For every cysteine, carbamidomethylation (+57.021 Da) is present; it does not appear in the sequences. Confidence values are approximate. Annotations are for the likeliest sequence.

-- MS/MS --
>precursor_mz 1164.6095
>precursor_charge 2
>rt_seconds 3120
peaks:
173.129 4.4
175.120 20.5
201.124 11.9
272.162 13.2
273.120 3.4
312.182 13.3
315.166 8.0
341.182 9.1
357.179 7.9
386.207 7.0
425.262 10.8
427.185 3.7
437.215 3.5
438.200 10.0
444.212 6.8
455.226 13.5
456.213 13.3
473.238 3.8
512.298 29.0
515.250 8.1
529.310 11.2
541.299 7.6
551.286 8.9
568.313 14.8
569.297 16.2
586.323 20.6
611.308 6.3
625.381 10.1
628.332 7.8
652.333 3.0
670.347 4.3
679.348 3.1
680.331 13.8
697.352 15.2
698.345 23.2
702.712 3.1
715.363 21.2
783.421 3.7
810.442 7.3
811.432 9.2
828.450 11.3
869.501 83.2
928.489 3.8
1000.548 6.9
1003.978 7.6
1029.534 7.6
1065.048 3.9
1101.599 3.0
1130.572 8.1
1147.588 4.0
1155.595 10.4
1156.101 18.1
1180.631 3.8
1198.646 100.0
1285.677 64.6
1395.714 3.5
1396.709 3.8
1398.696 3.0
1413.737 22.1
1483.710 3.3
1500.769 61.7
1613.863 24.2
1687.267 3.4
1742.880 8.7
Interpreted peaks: 175.120 (y1) | 312.182 (y2) | 425.262 (y3) | 512.298 (y4) | 625.381 (y5) | 869.501 (y7) | 1000.548 (y8) | 1101.599 (y9) | 1198.646 (y10) | 1285.677 (y11) | 1413.737 (y12) | 1500.769 (y13) | 1613.863 (y14) | 1742.880 (y15) | 928.489 (y16^2+) | 201.124 (b2) | 272.162 (b3) | 473.238 (b5) | 586.323 (b6) | 715.363 (b7) | 828.450 (b8) | 1130.572 (b11) | 1180.631 (y10-H2O) | 1395.714 (y12-H2O) | 1396.709 (y12-NH3) | 341.182 (b4-H2O) | 455.226 (b5-H2O) | 456.213 (b5-NH3) | 568.313 (b6-H2O) | 569.297 (b6-NH3) | 697.352 (b7-H2O) | 698.345 (b7-NH3) | 810.442 (b8-H2O) | 811.432 (b8-NH3) | 173.129 (a2) | 1155.595 (prec-H2O^2+) | 1156.101 (prec-NH3^2+) | 273.120 (int. ASN) | 315.166 (int. SNL) | 357.179 (int. NLE) | 386.207 (int. LASN) | 444.212 (int. SNLE)
Suggested sequence: SLASNLEISQSPTMPFLSLHR (high)
Modified residues: none | Error: +4.3 ppm | Explained intensity: 85% | Backbone bonds with an ion: 17 of 20 | Neutral mass: 2327.204 Da

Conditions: Sampled organism(s): Homo sapiens. Fragmentation by HCD.